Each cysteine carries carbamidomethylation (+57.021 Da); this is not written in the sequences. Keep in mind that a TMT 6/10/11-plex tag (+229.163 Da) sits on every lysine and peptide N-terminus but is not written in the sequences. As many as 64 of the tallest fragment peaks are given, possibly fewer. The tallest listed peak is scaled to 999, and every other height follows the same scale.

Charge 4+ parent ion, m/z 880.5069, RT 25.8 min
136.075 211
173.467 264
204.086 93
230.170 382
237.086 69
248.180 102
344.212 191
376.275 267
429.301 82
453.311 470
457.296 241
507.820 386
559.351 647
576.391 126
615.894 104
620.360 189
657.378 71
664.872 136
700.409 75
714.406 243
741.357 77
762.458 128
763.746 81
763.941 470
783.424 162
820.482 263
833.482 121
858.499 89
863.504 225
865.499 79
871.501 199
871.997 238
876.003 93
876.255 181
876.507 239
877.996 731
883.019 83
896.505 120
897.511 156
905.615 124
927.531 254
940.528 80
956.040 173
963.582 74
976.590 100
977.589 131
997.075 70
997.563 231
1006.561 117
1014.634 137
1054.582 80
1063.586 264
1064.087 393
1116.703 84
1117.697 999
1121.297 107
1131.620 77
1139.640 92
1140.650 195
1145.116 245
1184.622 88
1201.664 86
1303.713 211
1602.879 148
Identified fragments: 1117.697 -> y6 | 877.996 -> b12++ | 559.351 -> y6++ | 763.941 -> b10++ | 453.311 -> y4++ | 1064.087 -> b16++ isotope | 507.820 -> b5++ | 230.170 -> intact tag | 376.275 -> y1 | 1063.586 -> b16++ | 820.482 -> b11++ | 927.531 -> b13++ | 1145.116 -> b17++ | 714.406 -> b9++ | 876.507 -> precursor-NH3++++ isotope | 997.563 -> b15-H2O++ | 136.075 -> imm. Y | 876.255 -> precursor-NH3++++ | 956.040 -> b14++ | 1014.634 -> b5 | 664.872 -> b8++ | 905.615 -> y4 | 833.482 -> y11++ | 1006.561 -> b15++ | 615.894 -> y7++ | 876.003 -> precursor-H2O++++ | 1201.664 -> b18++ | 883.019 -> y12++ | 940.528 -> y13++ | 1054.582 -> b16-H2O++ | 657.378 -> b4 | 997.075 -> y14++
Call: GEQLKPGCVVIDVGTNYIPDATKK, 0.99
Mods: only the fixed ones | Elemental formula: C146[13C]16H268N34[15N]4O45S | Mass error: -0.1 ppm | Matched intensity: 66% | Bonds covered: 15 of 23 | Taxon: Chaetomium thermophilum | Order not fixed by the main ion series: G1-L4, P6-C8, P19-D20, A21-K23

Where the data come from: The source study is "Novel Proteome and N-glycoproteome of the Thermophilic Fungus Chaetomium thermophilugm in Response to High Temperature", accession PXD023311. This sample is of Thermochaetoides thermophila origin. The sample: strain: CGMCC 3.17990; material: mycelium; medium: CCM medium; time: 3 days growth; temperature: 30, 50 and 55 °C mixed in one TMT set; fraction: 13. Peptides were generated by digestion with trypsin. The fragmentation method was HCD, and the measurements were made on Q Exactive Plus.